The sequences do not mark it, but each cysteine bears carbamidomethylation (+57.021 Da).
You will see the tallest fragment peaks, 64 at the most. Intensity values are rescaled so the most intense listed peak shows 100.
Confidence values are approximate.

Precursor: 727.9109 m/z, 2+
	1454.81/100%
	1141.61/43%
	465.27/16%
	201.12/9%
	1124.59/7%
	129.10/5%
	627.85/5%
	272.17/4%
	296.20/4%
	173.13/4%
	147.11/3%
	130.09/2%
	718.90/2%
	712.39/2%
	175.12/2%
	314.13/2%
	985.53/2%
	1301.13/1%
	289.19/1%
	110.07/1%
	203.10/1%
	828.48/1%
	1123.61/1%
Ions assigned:
| m/z | ion |
|---|---|
| 173.13 | a2 |
| 175.12 | y1 |
| 201.12 | b2 |
| 272.17 | y2 |
| 296.20 | b3-H2O |
| 314.13 | int. PDT |
| 465.27 | y8^2 |
| 627.85 | y11^2 |
| 712.39 | y6-NH3 |
| 718.90 | precursor-H2O^2 |
| 828.48 | y7 |
| 1123.61 | y10-H2O |
| 1124.59 | y10-NH3 |
| 1141.61 | y10 |
| 1454.81 | precursor |
Interpretation: ISIPDTVGIMRPR
Conf.: 99%
Calculated monoisotopic mass: 1453.8075 Da; Mass error: -0.2 ppm; Cleavages seen: 6 of 12; Species: Nitrososphaera viennensis; Precursor neutral mass: 1453.807 Da; Order not shown by the fragments: I1-S2, P4-D5, V7-R11

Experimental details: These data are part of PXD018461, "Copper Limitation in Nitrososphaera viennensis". The sample analysed here came from Nitrososphaera viennensis EN76. Conditions of this sample: strain: EN76; material: cells; treatment: copper limitation (TETA chelator); time: 13 days; extract: TRIzol protein extract. The digest was prepared with trypsin. MS/MS acquired on Q Exactive Plus. Note that fragments of known charge are reported as if singly charged.